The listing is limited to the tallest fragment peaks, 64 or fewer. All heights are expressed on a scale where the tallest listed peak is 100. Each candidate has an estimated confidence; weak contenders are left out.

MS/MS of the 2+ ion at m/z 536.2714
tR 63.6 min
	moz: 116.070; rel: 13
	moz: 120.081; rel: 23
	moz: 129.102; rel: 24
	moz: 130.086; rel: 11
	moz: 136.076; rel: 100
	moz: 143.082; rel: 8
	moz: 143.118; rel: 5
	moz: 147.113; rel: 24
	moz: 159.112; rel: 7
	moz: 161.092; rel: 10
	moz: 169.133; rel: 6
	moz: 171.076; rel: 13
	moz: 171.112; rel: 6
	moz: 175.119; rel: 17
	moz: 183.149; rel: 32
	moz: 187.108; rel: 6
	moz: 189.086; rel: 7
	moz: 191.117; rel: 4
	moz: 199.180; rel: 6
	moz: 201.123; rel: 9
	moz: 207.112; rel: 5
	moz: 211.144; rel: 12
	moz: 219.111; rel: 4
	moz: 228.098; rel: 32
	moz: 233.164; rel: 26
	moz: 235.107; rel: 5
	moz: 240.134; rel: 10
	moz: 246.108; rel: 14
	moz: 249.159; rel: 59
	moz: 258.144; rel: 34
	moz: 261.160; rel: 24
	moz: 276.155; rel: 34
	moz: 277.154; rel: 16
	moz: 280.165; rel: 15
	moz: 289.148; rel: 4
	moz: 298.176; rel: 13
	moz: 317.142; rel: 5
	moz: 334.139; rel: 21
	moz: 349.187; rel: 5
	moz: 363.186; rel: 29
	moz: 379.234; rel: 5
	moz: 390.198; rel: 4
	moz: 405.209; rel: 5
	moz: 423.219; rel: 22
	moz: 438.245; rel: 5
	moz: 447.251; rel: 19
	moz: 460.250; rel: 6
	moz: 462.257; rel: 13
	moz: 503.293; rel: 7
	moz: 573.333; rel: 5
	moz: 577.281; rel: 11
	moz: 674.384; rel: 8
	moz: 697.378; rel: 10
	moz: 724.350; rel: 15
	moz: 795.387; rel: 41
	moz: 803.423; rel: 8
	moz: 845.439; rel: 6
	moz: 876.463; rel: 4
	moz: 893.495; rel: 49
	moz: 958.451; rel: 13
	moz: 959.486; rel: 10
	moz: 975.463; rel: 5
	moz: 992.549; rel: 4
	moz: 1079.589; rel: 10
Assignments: 120.081 immonium F | 129.102 y1-H2O | 130.086 y1-NH3 | 136.076 immonium Y | 147.113 y1 | 159.112 int. VS-CO | 187.108 int. VS | 191.117 int. AF-CO | 207.112 int. YA-CO | 219.111 int. AF | 235.107 int. YA | 249.159 a2 | 258.144 y2-H2O | 276.155 y2 | 277.154 b2 | 289.148 y5²⁺ | 334.139 int. AFD | 363.186 y3 | 462.257 y4 | 577.281 y5 | 724.350 y6 | 795.387 y7 | 958.451 y8
Assignment: LYAFDVSEK
How sure: 99%
Modified residues: none
Elemental formula: C50H74N10O16
Monoisotopic mass: 1070.5284 Da
Precursor mass error: -0.2 ppm
Share of listed intensity explained: 51%
Bonds covered: 8 of 8
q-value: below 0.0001
Order not shown by the fragments: none

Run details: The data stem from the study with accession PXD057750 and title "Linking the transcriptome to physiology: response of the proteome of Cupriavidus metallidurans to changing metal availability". Organism of origin: Cupriavidus metallidurans CH34. Proteins were proteolysed with trypsin. Tandem mass spectra were obtained on Orbitrap Exploris 480 by means of HCD fragmentation.